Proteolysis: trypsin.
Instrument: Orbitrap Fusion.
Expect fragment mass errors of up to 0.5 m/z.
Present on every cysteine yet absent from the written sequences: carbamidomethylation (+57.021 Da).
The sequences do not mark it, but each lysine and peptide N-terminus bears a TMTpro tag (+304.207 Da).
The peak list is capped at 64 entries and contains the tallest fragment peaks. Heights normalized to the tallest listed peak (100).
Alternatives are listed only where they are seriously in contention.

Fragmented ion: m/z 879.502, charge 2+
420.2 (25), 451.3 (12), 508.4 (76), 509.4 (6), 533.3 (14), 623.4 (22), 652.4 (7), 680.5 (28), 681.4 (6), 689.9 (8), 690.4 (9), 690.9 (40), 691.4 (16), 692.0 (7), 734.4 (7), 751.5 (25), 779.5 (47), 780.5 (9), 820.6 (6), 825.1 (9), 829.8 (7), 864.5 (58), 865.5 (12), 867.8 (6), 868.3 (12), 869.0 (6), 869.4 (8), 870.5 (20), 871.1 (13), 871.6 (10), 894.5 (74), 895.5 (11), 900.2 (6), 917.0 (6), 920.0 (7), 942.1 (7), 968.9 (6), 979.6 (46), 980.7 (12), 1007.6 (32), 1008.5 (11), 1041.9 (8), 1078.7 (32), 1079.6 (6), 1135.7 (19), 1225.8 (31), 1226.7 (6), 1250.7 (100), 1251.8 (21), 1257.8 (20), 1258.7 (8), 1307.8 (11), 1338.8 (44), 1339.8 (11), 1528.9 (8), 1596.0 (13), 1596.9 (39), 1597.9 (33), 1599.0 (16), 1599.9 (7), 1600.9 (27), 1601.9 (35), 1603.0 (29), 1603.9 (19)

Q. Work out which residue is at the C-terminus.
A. The residue is lysine (K).

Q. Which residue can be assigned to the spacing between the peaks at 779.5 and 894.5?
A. Taking the difference yields 115.0, in agreement with aspartate (D), residue mass 115.0.

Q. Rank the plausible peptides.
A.
  DLFVDIQDGK (near certain)

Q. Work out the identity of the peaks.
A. 451.3 = y1 +K, 508.4 = y2 +G, 623.4 = y3 +D, 751.5 = y4 +Q, 864.5 = y5 +I, 979.6 = y6 +D, 1078.7 = y7 +V, 1225.8 = y8 +F, 1338.8 = y9 +L, 420.2 = b1 +D, 533.3 = b2 +L, 680.5 = b3 +F, 779.5 = b4 +V, 894.5 = b5 +D, 1007.6 = b6 +I, 1135.7 = b7 +Q, 1250.7 = b8 +D, 1307.8 = b9 +G, 734.4 = y4-NH3, 652.4 = a3, 870.5 = parent-H2O 2+, 509.4 = y2 M+1, 681.4 = b3 M+1, 780.5 = b4 M+1, 865.5 = y5 M+1, 895.5 = b5 M+1, 980.7 = y6 M+1, 1008.5 = b6 M+1, 1079.6 = y7 M+1, 1226.7 = y8 M+1, 1251.8 = b8 M+1, 1339.8 = y9 M+1

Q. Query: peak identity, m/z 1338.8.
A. The signal at m/z 1338.8 is annotated y9: the last 9 residues (LFVDIQDGK), charge 1+.

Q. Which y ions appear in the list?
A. y1, y2, y3, y4, y5, y6, y7, y8 and y9.

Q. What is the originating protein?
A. Calmin (CLMN, A0A1D5QQ41), residues 121 to 130.

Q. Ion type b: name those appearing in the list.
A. b1, b2, b3, b4, b5, b6, b7, b8 and b9.